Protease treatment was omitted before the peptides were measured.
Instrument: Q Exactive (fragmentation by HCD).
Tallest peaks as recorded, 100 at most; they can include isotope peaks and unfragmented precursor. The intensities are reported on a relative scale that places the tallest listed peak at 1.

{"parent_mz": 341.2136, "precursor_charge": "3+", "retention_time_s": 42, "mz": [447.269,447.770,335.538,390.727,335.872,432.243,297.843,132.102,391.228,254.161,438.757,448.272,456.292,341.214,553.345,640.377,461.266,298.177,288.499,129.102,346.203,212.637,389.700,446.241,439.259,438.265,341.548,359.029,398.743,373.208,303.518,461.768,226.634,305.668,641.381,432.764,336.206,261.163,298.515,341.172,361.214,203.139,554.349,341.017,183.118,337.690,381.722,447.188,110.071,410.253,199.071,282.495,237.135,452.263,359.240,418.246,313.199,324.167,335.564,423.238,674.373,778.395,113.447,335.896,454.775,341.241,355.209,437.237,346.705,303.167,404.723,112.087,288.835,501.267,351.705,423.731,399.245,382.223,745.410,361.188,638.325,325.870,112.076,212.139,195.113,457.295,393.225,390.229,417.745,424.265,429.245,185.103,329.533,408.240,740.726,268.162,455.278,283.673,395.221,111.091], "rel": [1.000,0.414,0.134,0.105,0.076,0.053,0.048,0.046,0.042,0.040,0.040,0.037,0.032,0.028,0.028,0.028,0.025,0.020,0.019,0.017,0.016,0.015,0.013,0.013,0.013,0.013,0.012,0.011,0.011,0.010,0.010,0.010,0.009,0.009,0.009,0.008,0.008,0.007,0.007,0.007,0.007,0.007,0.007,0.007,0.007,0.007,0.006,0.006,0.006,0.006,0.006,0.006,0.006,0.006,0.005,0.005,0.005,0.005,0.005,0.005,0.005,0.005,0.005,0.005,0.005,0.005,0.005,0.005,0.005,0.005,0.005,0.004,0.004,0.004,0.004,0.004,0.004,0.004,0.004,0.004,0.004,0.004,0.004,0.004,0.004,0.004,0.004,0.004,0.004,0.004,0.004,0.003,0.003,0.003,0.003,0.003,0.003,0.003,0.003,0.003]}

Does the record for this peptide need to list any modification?
Negative.

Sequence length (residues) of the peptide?
9 residues in total.

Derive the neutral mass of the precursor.
1020.619 Da = 3 × (m/z − 1.00728).

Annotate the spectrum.
112.087: immonium R-NH3, 132.102: y1, 183.118: b3-NH3 2+, 195.113: int(PP), 203.139: y2, 226.634: b4-NH3 2+, 254.161: int(PR), 283.673: b5 2+, 298.515: y8 3+, 335.538: parent-NH3 3+, 335.872: parent-NH3 3+ isotope, 336.206: parent-NH3 3+ 2nd isotope, 341.214: parent 3+, 341.548: parent 3+ isotope, 359.240: y3, 390.229: y7-NH3 2+, 398.743: y7 2+, 399.245: y7 2+ isotope, 410.253: b7 2+, 438.265: y8-H2O 2+, 438.757: y8-NH3 2+, 439.259: y8-NH3 2+ isotope, 447.269: y8 2+, 447.770: y8 2+ isotope, 448.272: y8 2+ 2nd isotope, 452.263: b4-NH3, 456.292: y4, 457.295: y4 isotope, 553.345: y5, 554.349: y5 isotope, 640.377: y6, 641.381: y6 isotope

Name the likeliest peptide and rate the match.
KPRSPPRAL
Conf.: 99%